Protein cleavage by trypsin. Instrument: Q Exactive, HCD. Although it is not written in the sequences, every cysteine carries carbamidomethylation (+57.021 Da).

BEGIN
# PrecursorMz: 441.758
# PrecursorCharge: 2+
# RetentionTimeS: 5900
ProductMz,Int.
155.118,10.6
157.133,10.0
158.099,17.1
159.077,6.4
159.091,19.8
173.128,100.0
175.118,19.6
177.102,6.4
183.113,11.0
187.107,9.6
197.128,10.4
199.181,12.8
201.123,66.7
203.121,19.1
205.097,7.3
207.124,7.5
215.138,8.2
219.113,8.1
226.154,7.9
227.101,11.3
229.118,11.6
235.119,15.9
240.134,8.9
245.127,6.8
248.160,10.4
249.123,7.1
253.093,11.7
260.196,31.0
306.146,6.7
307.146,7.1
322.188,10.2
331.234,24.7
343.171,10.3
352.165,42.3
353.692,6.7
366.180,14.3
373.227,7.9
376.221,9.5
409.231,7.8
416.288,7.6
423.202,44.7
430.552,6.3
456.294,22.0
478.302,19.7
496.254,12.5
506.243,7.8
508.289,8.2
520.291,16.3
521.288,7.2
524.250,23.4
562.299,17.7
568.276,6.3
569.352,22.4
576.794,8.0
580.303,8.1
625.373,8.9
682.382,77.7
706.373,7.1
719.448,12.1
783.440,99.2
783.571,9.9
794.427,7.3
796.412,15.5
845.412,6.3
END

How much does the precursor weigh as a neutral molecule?
881.501 Da, the result of (m/z minus 1.00728) times 2.

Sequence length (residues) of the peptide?
Length: 8 residues.

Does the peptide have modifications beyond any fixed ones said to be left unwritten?
No, none to report.

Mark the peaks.
260.196 y2 +IK; 331.234 y3 +A; 478.302 y4 +F; 625.373 y5 +F; 783.440 y7 +TG; 201.123 b2 +VT; 183.113 b2-H2O; 240.134 b3-H2O; 173.128 a2; 159.077 int TG; 177.102 int GF-CO; 205.097 int GF; 219.113 int FA; 306.146 int TGF; 352.165 int GFF; 366.180 int FFA; 423.202 int GFFA

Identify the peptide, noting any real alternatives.
VTGFFAIK (prob. 99%)

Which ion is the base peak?
The peak at m/z 173.128 is assigned to a2, which represents the first 2 residues (VT), charge 1+, minus CO.

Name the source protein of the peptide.
Protease I (pfpI, O66869), residues 118 to 125.

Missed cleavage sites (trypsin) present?
No missed cleavages.

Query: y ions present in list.
y2, y3, y4, y5 and y7.